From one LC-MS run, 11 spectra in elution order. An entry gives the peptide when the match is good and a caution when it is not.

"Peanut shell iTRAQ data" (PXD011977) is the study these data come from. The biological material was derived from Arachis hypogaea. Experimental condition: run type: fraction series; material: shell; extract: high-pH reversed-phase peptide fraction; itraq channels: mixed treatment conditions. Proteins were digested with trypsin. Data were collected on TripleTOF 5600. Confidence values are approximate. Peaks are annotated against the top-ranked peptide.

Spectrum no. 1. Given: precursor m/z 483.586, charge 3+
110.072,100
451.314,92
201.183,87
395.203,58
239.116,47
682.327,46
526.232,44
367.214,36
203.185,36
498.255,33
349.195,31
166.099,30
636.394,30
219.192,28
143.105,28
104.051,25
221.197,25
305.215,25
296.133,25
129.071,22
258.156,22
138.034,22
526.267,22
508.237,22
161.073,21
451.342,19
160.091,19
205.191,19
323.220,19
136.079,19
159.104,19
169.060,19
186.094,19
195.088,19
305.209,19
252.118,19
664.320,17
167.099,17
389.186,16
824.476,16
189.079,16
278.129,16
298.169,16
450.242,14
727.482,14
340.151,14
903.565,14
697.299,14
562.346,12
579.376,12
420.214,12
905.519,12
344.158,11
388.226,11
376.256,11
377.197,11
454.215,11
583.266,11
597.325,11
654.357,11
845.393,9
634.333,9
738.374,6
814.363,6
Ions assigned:
451.314: y1
579.376: y2
636.394: y3
824.476: y5
239.116: b2
296.133: b3
395.203: b4
682.327: b7
562.346: y2-17
597.325: y9-17^2
278.129: b3-18
377.197: b4-18
508.237: b5-18
664.320: b7-18
389.186: internal-TGVM
104.051: immonium M
110.072: immonium H
305.209: whole tag
Peptide: HTGVMVGMGQK(itraq8) (confidence 99%)
Modified residues: an iTRAQ 8-plex tag on K11; Chemical formula: C54[13C]7H105N18[15N]O17S2; Intensity explained: 38%; Residues the ladder does not order: H1-T2, M5-V6

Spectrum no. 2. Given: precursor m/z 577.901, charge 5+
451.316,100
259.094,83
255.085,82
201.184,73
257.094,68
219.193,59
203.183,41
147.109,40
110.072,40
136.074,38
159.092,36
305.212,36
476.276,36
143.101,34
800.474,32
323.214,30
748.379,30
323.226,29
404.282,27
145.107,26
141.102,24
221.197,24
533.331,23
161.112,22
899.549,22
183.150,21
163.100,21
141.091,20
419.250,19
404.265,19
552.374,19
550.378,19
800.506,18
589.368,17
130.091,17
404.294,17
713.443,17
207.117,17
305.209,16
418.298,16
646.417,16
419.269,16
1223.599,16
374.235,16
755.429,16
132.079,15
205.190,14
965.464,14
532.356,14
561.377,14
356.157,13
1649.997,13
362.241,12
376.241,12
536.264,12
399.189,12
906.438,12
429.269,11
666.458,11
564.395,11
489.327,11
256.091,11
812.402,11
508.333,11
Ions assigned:
451.316: y1
552.374: y2
404.282: b1
748.379: b5
906.438: b7
136.074: immonium Y
305.212: whole tag
Peptide: (itraq8)-VGDGDTGPNTGGMGAYSPAPILTK(itraq8) isolated at M+1 (confidence 35%); (itraq8)-VGDGDTGPN(deam)TGGMGAYSPAPILTK(itraq8) (confidence 25%); something else (confidence 40%)
The 1 Da shift has two readings: isotope or deamidation.

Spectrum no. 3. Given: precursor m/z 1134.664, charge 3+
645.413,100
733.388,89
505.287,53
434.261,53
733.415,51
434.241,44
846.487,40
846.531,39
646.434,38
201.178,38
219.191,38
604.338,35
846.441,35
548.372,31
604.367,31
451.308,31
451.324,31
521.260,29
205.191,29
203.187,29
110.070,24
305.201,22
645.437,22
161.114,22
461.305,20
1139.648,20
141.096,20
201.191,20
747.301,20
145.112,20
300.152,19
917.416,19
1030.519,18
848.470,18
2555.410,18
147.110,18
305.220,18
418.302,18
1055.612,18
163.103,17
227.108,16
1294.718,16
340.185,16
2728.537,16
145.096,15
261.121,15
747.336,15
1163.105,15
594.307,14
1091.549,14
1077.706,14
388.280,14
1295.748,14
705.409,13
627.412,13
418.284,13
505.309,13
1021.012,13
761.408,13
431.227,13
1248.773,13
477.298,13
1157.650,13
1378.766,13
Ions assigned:
451.324: y1
548.372: y2
645.413: y3
1077.706: y4
434.261: b1
505.287: b2
604.367: b3
733.415: b4
846.487: b5
1157.650: b8
1294.718: b9
1021.012: b15^2
1378.766: b19^2
627.412: y3-18
1139.648: b8-18
477.298: a2
705.409: a4
300.152: internal-AVE
340.185: internal-ELP
110.070: immonium H
Peptide: (itraq8)-EAVELPLTHPELYEDIGIK(itraq8)PPK(itraq8) isolated at M+1 (confidence 99%)
Modified residues: an iTRAQ 8-plex tag on the N-terminus, an iTRAQ 8-plex tag on K19 and an iTRAQ 8-plex tag on K22; Chemical formula: C136[13C]21H254N35[15N]3O44; Intensity explained: 36%; Residues the ladder does not order: P6-T8, P10-D15, I16-I18

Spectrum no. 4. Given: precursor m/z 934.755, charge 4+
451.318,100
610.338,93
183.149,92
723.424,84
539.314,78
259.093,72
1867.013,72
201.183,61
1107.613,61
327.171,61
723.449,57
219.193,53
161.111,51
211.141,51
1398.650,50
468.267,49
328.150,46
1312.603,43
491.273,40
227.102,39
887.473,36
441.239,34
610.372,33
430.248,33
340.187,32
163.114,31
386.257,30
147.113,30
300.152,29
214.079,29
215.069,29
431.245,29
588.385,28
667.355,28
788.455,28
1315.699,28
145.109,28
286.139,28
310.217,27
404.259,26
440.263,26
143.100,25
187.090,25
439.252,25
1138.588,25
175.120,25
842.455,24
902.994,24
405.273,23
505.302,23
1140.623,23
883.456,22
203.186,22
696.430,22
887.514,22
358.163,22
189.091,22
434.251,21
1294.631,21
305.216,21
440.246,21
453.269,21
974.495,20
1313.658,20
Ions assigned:
451.318: y1
588.385: y2
1107.613: y7
441.239: y9^3
887.473: y13^2
468.267: b1
539.314: b2
610.338: b3
723.424: b4
883.456: b5
1312.603: b9
286.139: internal-N(deam)GL
439.252: internal-PIVE
453.269: internal-PEIL
Peptide: (itraq8)-YAAIC(cam)QEN(deam)GLVPIVEPEILVDGPHDIHK(itraq8) (confidence 85%); something else (confidence 15%)
Modified residues: an iTRAQ 8-plex tag on the N-terminus, carbamidomethylation on C5, deamidation on N8 and an iTRAQ 8-plex tag on K28; Chemical formula: C154[13C]14H267N41[15N]2O50S; Intensity explained: 29%; Residues the ladder does not order: Q6-G9, L10-E15, P16-L19, V20-D21, G22-I26

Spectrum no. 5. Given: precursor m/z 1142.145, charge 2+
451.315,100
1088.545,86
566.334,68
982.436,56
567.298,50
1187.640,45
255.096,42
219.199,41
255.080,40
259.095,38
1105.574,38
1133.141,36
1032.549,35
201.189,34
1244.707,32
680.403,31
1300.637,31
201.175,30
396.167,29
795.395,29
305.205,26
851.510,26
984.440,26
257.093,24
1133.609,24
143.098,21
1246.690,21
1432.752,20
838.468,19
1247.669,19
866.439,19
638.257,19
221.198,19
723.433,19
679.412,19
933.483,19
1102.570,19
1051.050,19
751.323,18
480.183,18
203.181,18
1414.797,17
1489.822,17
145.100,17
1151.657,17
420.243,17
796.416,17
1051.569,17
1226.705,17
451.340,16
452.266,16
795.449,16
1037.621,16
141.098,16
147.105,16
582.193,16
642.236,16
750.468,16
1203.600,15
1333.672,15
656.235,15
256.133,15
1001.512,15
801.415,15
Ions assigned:
451.315: y1
566.334: y2
679.412: y3
750.468: y4
851.510: y5
1037.621: y7
567.298: b2
680.403: b3
866.439: b5
1333.672: b10
1432.752: b11
1133.141: p-18^2
1133.609: p-17^2
Peptide: (itraq8)-FDIDAN(-nh3)GILSVTAIDK(itraq8) (confidence 70%); something else (confidence 30%)

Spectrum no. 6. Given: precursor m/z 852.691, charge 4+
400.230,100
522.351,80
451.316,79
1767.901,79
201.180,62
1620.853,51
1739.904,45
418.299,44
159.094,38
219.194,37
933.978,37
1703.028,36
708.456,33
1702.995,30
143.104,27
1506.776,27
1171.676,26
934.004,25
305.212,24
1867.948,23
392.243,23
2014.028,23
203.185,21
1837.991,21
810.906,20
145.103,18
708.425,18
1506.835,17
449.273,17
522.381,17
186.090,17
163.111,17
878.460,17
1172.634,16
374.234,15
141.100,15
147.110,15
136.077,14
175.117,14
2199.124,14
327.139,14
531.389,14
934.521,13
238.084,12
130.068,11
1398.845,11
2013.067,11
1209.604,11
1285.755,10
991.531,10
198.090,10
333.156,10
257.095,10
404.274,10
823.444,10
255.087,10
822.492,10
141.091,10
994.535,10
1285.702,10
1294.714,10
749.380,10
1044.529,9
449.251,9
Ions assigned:
451.316: y1
522.351: y2
708.425: y3
823.444: y4
994.535: y6
1209.604: y9
392.243: b1
449.273: b2
878.460: b6
991.531: b7
1294.714: b9
1506.776: b11
1620.853: b12
810.906: b12^2
1767.901: b13
934.004: b14^2
2014.028: b15
2199.124: b17
1739.904: a13
333.156: internal-FGQ
159.094: immonium W
305.212: whole tag
Peptide: (itraq8)-SGPFGQIFRPDNFVFGQSGAGNN(deam)WAK(itraq8) (confidence 80%); (itraq8)-SGPFGQIFRPDNFVFGQSGAGN(deam)NWAK(itraq8) (confidence 15%)
Same sequence; the site is what is uncertain.
From protein: Tubulin beta chain (Ahy_B04g069891, A0A444ZDX1); Residues: 78-103

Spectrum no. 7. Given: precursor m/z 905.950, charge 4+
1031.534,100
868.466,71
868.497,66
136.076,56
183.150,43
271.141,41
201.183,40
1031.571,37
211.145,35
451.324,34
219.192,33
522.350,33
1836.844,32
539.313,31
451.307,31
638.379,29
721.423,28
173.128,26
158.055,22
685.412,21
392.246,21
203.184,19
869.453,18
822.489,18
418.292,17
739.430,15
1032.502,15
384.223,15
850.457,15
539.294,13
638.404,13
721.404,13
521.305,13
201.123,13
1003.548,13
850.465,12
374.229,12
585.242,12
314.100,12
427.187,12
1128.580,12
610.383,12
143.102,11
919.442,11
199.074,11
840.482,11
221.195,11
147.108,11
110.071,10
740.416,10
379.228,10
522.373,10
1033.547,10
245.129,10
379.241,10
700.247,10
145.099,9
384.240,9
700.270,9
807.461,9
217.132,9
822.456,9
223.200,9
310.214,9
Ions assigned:
451.324: y1
522.350: y2
685.412: y3
822.489: y4
1836.844: y12
392.246: b1
539.313: b2
638.379: b3
739.430: b4
868.466: b5
1031.534: b6
1128.580: b7
521.305: b2-18
721.423: b4-18
850.465: b5-18
610.383: a3
173.128: internal-VT-28
183.150: internal-PI-28
201.123: internal-VT
211.145: internal-PI
217.132: internal-PF-28
245.129: internal-PF
310.214: internal-PIV
110.071: immonium H
136.076: immonium Y
Peptide: (itraq8)-SFVTEYPIVSIEDPFD(-h2o)QDDWEHYAK(itraq8) (confidence 25%); (itraq8)-SFVTEYPIVSIEDPFDQD(-h2o)DWEHYAK(itraq8) (confidence 25%); (itraq8)-SFVTEYPIVSIEDPFDQDD(-h2o)WEHYAK(itraq8) (confidence 25%); (itraq8)-SFVTEYPIVSIED(-h2o)PFDQDDWEHYAK(itraq8) (confidence 5%); something else (confidence 20%)
Same sequence; the site is what is uncertain.

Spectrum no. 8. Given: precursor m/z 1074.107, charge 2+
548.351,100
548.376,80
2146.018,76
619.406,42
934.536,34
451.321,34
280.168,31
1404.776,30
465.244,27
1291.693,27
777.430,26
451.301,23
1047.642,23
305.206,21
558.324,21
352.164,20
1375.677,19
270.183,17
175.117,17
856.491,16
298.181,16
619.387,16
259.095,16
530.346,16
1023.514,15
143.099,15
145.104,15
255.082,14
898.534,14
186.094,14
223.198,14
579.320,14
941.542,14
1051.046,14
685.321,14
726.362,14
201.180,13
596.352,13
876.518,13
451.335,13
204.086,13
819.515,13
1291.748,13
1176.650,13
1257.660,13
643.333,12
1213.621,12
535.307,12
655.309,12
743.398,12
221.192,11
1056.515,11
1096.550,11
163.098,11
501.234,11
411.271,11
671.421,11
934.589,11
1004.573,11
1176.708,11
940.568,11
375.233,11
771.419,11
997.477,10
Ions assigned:
451.321: y1
548.376: y2
619.406: y3
819.515: y5
934.536: y6
1047.642: y7
1176.650: y8
1291.693: y9
1404.776: y10
743.398: b7
856.491: b8
1213.621: b11
352.164: b4-18
465.244: b5-18
579.320: b6-17
558.324: internal-PSIIF
Peptide: NAPSIIFIDEIDSIAPK(itraq8) (confidence 99%)
Modified residues: an iTRAQ 8-plex tag on K17; Chemical formula: C91[13C]7H159N22[15N]O30; Intensity explained: 33%; Residues the ladder does not order: N1-F7, S13-I14

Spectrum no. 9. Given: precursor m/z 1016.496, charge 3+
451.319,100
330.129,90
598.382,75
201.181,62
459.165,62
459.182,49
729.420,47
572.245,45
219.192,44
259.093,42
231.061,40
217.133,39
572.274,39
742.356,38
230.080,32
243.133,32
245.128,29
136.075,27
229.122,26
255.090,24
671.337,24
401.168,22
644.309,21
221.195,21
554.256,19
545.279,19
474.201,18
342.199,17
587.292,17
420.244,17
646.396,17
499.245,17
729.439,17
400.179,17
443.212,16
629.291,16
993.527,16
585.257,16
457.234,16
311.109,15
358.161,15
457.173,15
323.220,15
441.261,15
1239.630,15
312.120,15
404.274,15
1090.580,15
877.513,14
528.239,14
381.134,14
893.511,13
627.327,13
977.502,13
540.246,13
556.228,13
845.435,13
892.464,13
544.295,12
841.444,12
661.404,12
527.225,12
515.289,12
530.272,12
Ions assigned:
451.319: y1
598.382: y2
729.420: y3
993.527: y5
231.061: b2
330.129: b3
459.165: b4
671.337: b6
742.356: b7
841.444: b8
1239.630: y7-64
312.120: b3-18
554.256: b5-18
342.199: internal-VEL
400.179: internal-AVND
136.075: immonium Y
Peptide: DDVELVAVNDPFITTDYM(ox)TYMFK(itraq8) (confidence 85%); something else (confidence 15%)
Modified residues: oxidation on M18 and an iTRAQ 8-plex tag on K23; Chemical formula: C131[13C]7H207N28[15N]O44S2; Intensity explained: 38%; Residues the ladder does not order: L5-V6, N9-M18, T19-Y20

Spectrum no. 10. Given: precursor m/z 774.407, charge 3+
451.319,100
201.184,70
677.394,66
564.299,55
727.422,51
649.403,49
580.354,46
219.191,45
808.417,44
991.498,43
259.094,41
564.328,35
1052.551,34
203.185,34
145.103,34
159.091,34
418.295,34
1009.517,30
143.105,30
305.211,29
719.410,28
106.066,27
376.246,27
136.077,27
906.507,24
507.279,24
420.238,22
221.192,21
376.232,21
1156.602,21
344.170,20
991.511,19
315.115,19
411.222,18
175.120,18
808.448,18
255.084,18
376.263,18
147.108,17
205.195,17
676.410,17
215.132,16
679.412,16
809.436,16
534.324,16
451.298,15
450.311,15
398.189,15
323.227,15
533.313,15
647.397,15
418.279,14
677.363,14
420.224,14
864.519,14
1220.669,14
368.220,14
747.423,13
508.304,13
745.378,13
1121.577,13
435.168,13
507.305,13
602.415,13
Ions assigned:
451.319: y1
580.354: y2
727.422: y3
1052.551: y6
376.246: b1
677.394: b4
808.448: b5
1009.517: b7
1156.602: b8
991.498: b7-18
649.403: a4
305.211: whole tag
Peptide: (itraq8)-AMGIMNSFIN(-nh3)DIFEK(itraq8) (confidence 70%); something else (confidence 30%)

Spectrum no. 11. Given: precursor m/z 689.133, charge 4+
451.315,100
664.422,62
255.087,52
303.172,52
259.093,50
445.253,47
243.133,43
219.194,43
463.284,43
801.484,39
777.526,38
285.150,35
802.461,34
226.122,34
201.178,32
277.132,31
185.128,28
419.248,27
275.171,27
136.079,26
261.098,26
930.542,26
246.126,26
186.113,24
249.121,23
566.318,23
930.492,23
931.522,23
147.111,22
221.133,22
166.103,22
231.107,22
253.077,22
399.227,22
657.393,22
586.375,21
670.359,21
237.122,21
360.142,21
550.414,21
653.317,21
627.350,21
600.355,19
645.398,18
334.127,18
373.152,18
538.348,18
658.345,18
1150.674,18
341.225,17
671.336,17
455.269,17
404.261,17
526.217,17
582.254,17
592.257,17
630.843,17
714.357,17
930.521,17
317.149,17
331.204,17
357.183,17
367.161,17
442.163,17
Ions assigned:
451.315: y1
664.422: y3
777.526: y4
463.284: b2
801.484: b5
930.521: b6
Peptide: (itraq8)-GTPQIEVTFEVDAN(deam)GILNVK(itraq8) (confidence 50%); (itraq8)-GTPQIEVTFEVDANGILNVK(itraq8) isolated at M+1 (confidence 15%); something else (confidence 35%)